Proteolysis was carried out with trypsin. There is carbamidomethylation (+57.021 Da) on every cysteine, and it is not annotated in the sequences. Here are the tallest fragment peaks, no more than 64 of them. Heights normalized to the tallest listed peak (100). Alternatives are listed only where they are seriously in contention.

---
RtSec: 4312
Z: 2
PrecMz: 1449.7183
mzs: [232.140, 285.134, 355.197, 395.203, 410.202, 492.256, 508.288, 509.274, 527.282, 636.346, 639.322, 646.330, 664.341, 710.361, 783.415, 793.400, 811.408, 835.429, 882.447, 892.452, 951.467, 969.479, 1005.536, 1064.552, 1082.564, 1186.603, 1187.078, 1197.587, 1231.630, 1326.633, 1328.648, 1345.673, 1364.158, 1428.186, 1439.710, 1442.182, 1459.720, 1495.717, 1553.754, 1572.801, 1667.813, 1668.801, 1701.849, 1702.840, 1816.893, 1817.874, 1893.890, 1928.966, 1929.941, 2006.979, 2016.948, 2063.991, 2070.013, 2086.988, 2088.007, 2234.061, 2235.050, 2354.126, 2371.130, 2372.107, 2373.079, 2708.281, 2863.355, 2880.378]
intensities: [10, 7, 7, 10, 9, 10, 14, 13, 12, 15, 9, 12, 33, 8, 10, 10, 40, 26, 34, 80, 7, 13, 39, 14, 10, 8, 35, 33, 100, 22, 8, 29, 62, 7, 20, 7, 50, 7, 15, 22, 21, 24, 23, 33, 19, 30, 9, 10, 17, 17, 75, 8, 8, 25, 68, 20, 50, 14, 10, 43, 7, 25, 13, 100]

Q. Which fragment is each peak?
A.
| m/z | ion |
|---|---|
| 232.140 | y2 +GR |
| 395.203 | y3 +Y |
| 508.288 | y4 +L |
| 835.429 | y7 +PTE |
| 892.452 | y8 +G |
| 1005.536 | y9 +L |
| 1231.630 | y11 +PE |
| 1345.673 | y12 +N |
| 1459.720 | y13 +N |
| 1572.801 | y14 +I |
| 1701.849 | y15 +E |
| 1929.941 | y17 +LD |
| 2088.007 | y19 +AS |
| 527.282 | b6 |
| 664.341 | b7 +H |
| 811.408 | b8 +F |
| 882.447 | b9 +A |
| 969.479 | b10 +S |
| 1082.564 | b11 +L |
| 1197.587 | b12 +D |
| 1326.633 | b13 +E |
| 1439.710 | b14 +I |
| 1553.754 | b15 +N |
| 1667.813 | b16 +N |
| 1893.890 | b18 +PE |
| 2006.979 | b19 +L |
| 2063.991 | b20 +G |
| 1328.648 | y12-NH3 |
| 2070.013 | y19-H2O |
| 2354.126 | y21-H2O |
| 410.202 | b5-H2O |
| 509.274 | b6-H2O |
| 646.330 | b7-H2O |
| 793.400 | b8-H2O |
| 951.467 | b10-H2O |
| 1064.552 | b11-H2O |
| 1187.078 | b23-H2O 2+ |
| 636.346 | a7 |
| 783.415 | a8 |
| 285.134 | internal HF |
| 355.197 | internal PSAV |
| 492.256 | internal PSAVH |
| 639.322 | internal PSAVHF |
| 1702.840 | y15 iso1 |

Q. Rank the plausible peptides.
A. TAPSAVHFASLDEINNPELGPTELYGR
Posterior probability: 99%

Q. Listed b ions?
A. b6, b7, b8, b9, b10, b11, b12, b13, b14, b15, b16, b18, b19 and b20.

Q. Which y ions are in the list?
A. y2, y3, y4, y7, y8, y9, y11, y12, y13, y14, y15, y17 and y19.